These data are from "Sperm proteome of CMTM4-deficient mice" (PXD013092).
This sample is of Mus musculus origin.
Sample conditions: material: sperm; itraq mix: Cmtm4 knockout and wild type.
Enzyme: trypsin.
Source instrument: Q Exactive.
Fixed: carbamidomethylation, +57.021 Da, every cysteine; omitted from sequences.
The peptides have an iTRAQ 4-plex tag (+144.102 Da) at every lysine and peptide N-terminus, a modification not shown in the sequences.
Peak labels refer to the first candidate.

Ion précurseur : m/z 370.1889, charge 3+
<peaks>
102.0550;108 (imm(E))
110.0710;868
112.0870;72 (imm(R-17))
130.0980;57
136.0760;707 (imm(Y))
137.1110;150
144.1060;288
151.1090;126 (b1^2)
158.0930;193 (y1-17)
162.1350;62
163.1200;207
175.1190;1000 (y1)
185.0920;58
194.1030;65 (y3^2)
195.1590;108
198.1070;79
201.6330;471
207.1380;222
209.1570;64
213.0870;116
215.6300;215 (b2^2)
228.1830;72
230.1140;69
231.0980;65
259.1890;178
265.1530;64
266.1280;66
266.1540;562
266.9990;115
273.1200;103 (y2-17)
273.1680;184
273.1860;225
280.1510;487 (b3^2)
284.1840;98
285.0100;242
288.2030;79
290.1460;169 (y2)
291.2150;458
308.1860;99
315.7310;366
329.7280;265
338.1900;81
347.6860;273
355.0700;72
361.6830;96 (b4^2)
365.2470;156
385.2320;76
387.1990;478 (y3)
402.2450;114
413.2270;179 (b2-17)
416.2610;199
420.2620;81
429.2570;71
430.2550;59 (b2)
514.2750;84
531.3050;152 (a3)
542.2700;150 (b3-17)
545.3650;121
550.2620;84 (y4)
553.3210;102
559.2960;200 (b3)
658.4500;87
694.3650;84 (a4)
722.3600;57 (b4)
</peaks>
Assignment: REEYPDR, 99%
Chemical formula: C44[13C]3H73N14[15N]O16; Error: +1.6 ppm; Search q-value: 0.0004; Peptide ends: one end was not made by the enzyme